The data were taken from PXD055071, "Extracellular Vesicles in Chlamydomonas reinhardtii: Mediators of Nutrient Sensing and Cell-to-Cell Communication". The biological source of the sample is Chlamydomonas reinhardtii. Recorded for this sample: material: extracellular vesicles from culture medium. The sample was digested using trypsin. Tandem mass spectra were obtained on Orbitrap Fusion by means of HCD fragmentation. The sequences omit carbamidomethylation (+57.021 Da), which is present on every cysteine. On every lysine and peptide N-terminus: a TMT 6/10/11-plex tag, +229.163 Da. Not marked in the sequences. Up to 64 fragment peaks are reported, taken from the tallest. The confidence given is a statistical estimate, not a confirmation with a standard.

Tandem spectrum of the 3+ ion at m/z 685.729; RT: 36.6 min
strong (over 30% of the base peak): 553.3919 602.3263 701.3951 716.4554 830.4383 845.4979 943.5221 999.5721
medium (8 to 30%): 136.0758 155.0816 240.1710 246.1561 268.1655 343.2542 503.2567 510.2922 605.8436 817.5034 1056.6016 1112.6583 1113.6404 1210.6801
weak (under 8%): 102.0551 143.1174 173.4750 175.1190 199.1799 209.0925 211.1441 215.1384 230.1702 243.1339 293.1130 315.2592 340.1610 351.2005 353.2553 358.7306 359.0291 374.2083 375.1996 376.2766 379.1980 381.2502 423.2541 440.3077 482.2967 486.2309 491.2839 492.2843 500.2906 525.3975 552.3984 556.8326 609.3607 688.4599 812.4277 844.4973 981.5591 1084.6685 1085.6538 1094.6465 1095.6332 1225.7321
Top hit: LPIYEPGLLEVVQEAR
Estimated confidence: 99%
Competing matches: -
Modified residues: only the fixed ones
Monoisotopic mass: 2054.1615 Da
Bonds covered: 14 of 15
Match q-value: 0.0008
Source protein: UDP-glucose 6-dehydrogenase (CHLRE_06g278185v5, A8J914)
Species: Chlamydomonas reinhardtii
Neutral mass: 2054.165 Da
Peak labels: 175.1190 is y1+, 246.1561 is y2+, 375.1996 is y3+, 503.2567 is y4+, 602.3263 is y5+, 701.3951 is y6+, 351.2005 is y6++, 830.4383 is y7+, 943.5221 is y8+, 1056.6016 is y9+, 1210.6801 is y11+, 605.8436 is y11++, 343.2542 is b1+, 440.3077 is b2+, 553.3919 is b3+, 716.4554 is b4+, 845.4979 is b5+, 999.5721 is b7+, 1112.6583 is b8+, 1225.7321 is b9+, 486.2309 is y4-NH3+, 812.4277 is y7-H2O+, 981.5591 is b7-H2O+, 1094.6465 is b8-H2O+, 315.2592 is a1+, 525.3975 is a3+, 688.4599 is a4+, 817.5034 is a5+, 1084.6685 is a8+, 155.0816 is internal-PG, 211.1441 is internal-PI, 215.1384 is internal-LE-CO, 243.1339 is internal-LE, 268.1655 is internal-PGL, 293.1130 is internal-YE, 374.2083 is internal-PIY, 381.2502 is internal-PGLL, 510.2922 is internal-PGLLE, 609.3607 is internal-PGLLEV, 102.0551 is imm(E), 136.0758 is imm(Y), 230.1702 is tag ion